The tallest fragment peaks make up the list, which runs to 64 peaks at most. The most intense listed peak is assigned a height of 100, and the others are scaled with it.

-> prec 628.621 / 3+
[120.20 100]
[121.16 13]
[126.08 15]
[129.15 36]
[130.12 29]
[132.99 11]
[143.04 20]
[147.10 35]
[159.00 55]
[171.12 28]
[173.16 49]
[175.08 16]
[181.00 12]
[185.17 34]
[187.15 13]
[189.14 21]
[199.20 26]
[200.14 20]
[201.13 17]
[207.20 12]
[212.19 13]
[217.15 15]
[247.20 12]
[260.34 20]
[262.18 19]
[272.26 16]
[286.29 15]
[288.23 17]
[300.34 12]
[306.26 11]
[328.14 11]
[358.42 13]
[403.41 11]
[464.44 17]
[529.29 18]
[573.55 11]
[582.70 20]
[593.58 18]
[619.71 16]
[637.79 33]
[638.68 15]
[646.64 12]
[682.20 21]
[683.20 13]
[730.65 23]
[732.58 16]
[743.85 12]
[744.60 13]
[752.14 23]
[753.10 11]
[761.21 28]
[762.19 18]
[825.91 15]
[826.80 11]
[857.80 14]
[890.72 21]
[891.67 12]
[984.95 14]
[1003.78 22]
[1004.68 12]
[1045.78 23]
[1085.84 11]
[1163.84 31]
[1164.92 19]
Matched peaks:
y1: 147.10
y2: 260.34
y4: 464.44
y6: 730.65
y7: 890.72
y8: 1003.78
y9: 1163.84
y9²⁺: 582.70
y11²⁺: 682.20
y12²⁺: 732.58
y13²⁺: 761.21
b2: 217.15
y1-H2O: 129.15
b4-H2O: 403.41
y5 or b6: 593.58
y10²⁺ or b11²⁺: 646.64
Imm-F: 120.20
y7 iso1: 891.67
y8 iso1: 1004.68
y9 iso1: 1164.92
Best hit: ESFGTAQC[+57.0215]LC[+57.0215]HEGFLK (prob. 99%)
Mods: carbamidomethylation on C8 and carbamidomethylation on C10
Formula: C81H122N22O26S2
Calculated monoisotopic mass: 1882.8342 Da
Explained intensity: 38%
Cleavages seen: 11 of 15
Observed mass: 1882.841 Da

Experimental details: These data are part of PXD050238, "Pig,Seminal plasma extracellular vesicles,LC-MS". This one is from Sus scrofa domesticus. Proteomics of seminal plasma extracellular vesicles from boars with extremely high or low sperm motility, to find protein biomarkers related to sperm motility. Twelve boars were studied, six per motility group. Experimental condition: strain: Yorkshire; material: seminal plasma extracellular vesicles; extract: ultracentrifugation-isolated vesicles, urea lysis, FASP trypsin digest. Cleavage enzyme: trypsin. Spectra from Orbitrap Fusion, fragmentation method HCD. The fragment scans are low resolution (about ±0.5 m/z).